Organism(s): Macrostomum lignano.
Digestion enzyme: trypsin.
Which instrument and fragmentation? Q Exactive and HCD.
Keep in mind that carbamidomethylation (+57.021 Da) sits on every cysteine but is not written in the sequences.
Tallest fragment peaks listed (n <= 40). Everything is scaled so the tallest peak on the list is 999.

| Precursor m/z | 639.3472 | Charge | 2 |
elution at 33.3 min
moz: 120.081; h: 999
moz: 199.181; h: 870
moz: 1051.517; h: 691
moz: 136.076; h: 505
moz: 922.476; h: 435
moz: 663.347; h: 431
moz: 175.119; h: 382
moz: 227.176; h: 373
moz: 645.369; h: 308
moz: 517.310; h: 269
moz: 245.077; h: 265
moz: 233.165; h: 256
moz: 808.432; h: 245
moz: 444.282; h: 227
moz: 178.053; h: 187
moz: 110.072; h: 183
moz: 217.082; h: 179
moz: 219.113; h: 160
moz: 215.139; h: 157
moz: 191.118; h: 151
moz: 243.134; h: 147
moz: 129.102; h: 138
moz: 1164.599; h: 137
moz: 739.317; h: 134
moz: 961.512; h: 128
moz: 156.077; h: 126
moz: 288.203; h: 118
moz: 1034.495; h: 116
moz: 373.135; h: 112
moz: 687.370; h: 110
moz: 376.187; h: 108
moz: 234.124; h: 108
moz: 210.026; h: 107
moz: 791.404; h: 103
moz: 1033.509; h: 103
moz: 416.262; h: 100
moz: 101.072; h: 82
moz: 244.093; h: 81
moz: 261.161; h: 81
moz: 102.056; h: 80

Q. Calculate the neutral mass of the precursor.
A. 1276.680 Da, the result of (m/z minus 1.00728) times 2.

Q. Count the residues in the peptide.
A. Residues: 10.

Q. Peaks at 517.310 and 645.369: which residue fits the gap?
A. That is a gap of 128.059, so it matches glutamine (Q) (residue mass 128.059).

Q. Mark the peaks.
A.
175.119,y(1) +R
288.203,y(2) +L
416.262,y(3) +Q
517.310,y(4) +T
645.369,y(5) +Q
808.432,y(6) +Y
922.476,y(7) +N
1051.517,y(8) +E
1164.599,y(9) +L
227.176,b(2) +IL
791.404,y(6)-NH3
1033.509,y(8)-H2O
1034.495,y(8)-NH3
199.181,a(2)
215.139,internal LE-CO
243.134,internal LE
244.093,internal EN
101.072,imm(Q)
102.056,imm(E)
136.076,imm(Y)

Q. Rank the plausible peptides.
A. ILENYQTQLR [99%]

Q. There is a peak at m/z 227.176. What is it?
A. m/z 227.176 is due to b(2), that is, the first 2 residues (IL), charge 1+.

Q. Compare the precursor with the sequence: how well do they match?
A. The deviation from the calculated m/z of 639.3461 is +1.8 ppm.

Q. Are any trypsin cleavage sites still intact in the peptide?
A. No, none.

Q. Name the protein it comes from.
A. Coiled-coil domain-containing protein 151 (A0A1I8IHX6), residues 369 to 378 (not unique: other genes encoding it, 2).